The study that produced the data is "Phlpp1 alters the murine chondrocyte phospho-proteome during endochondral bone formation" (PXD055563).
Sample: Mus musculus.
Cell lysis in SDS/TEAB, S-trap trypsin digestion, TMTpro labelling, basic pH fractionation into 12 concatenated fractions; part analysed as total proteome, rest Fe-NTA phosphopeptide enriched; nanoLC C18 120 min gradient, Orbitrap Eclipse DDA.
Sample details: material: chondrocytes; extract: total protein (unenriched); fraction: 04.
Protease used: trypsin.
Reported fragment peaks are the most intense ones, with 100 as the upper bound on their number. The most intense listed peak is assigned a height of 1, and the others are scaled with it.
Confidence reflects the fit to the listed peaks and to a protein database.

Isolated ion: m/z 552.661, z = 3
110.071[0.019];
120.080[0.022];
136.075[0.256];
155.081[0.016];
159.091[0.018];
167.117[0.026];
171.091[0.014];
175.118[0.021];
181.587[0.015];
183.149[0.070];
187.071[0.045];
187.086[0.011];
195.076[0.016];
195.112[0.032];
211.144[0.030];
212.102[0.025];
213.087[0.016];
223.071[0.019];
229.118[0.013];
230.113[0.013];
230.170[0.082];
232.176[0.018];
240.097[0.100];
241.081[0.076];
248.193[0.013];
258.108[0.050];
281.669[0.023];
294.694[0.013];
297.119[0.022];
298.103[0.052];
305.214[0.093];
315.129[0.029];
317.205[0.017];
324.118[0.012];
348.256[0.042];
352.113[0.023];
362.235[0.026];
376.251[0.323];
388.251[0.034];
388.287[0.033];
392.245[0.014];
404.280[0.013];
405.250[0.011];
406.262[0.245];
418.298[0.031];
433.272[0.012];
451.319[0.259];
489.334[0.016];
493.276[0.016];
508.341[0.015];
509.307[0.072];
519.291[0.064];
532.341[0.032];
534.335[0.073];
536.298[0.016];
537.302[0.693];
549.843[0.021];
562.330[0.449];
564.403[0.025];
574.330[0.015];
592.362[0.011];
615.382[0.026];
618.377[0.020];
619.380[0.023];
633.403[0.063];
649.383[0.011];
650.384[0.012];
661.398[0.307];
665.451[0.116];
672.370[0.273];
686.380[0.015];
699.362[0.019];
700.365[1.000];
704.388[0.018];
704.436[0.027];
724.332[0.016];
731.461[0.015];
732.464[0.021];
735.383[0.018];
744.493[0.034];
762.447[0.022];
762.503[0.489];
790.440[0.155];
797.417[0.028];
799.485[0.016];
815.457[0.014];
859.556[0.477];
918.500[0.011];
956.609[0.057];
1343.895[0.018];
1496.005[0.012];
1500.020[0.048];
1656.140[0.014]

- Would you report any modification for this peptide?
  Yes, report a TMTpro tag on the N-terminus and a TMTpro tag on K9.

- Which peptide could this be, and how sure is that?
  [+304.2071]-TMYPPPITK[+304.2071]
Certainty: confident, 98%

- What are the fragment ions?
  136.075 [immonium Y] | 167.117 [internal-PP-CO] | 183.149 [internal-PI-CO] | 195.112 [internal-PP] | 211.144 [internal-PI] | 305.214 [cleaved tag] | 405.250 [internal-PPPI] | 406.262 [b(1)] | 451.319 [y(1)] | 509.307 [a(2)] | 519.291 [b(2)-H2O] | 537.302 [b(2)] | 665.451 [y(3)] | 672.370 [a(3)] | 700.365 [b(3)] | 744.493 [y(4)-H2O] | 762.503 [y(4)] | 797.417 [b(4)] | 859.556 [y(5)] | 956.609 [y(6)]

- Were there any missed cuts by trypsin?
  Missed cleavages: none.